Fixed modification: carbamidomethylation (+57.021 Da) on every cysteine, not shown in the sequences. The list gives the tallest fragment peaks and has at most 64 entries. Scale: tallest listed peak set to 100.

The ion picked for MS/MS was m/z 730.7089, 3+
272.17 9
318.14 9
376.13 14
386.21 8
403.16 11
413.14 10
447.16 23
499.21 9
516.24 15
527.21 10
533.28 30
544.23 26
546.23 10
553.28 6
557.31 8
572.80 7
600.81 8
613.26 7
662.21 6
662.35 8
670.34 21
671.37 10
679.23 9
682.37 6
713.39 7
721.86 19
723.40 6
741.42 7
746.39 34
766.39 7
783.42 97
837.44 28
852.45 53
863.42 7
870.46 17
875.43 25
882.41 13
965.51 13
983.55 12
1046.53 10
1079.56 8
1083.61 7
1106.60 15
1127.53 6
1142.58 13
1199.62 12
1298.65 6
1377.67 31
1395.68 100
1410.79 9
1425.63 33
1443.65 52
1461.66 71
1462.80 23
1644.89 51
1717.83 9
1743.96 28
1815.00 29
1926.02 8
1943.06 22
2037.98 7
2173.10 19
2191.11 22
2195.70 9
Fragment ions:
* 870.46 = y8
* 983.55 = y9 +I
* 1410.79 = y13
* 741.42 = y14(2+) +A
* 1644.89 = y15 +Y
* 1743.96 = y16 +V
* 1815.00 = y17 +A
* 1943.06 = y18 +Q
* 376.13 = b3 +CSQ
* 447.16 = b4 +A
* 546.23 = b5 +V
* 1377.67 = b13
* 852.45 = y8-18
* 1926.02 = y18-17
Call: CSQAVYAAEKVIGAGKSWHK [probable]
Chemical formula: C97H152N28O28S; Theoretical neutral mass: 2189.1052 Da; Error: -0.1 ppm; Intensity explained: 26%; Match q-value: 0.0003; Stretches of unproven order: C1-S2, A8-V11, A14-K20

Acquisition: Species sampled: Homo sapiens. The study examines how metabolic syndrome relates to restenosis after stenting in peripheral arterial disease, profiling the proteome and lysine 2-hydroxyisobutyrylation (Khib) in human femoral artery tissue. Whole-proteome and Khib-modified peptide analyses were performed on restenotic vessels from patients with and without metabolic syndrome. Digestion: trypsin. For these measurements the instrument was timsTOF Pro. Note that fragments of known charge are reported as if singly charged.